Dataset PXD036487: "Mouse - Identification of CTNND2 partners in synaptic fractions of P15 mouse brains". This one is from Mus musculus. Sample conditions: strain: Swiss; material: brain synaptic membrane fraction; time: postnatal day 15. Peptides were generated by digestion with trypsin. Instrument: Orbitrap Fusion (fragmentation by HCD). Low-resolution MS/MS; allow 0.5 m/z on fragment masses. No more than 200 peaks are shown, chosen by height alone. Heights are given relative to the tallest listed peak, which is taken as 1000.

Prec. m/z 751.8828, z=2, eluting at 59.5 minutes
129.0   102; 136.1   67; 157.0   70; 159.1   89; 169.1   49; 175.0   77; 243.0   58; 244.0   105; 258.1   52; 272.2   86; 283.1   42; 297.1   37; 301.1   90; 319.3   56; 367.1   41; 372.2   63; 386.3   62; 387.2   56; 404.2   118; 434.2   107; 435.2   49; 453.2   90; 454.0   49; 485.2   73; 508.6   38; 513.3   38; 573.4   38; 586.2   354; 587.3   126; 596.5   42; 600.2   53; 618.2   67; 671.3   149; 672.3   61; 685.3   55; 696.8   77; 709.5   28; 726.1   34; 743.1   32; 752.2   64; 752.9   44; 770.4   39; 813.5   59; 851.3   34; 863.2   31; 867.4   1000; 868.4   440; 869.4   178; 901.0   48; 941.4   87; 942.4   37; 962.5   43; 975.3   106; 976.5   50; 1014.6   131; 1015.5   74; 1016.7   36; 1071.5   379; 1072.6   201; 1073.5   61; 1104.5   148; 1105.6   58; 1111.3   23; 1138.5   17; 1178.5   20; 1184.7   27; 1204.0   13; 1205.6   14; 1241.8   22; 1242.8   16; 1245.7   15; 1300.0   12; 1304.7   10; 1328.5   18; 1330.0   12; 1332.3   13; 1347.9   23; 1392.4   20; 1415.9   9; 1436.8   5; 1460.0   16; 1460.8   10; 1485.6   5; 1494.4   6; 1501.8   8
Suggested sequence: SSSGLGFPVGEVNPR (firm)
Modifications: none | Calculated monoisotopic mass: 1501.7525 Da | Share of listed intensity explained: 49% | Bond coverage: 9 of 14 | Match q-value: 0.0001 | Protein's organism: Mus musculus
Annotation:
y2 272.2
y3 386.3
y4 485.2
y6 671.3
y7 770.4
y8 867.4
y8++ 434.2
y9 1014.6
y10 1071.5
y11 1184.7
b3-H2O 244.0
b4-H2O 301.1
b7-H2O 618.2
a5 404.2
y6 isotope 672.3
y8 isotope 868.4
y9 isotope 1015.5
y10 isotope 1072.6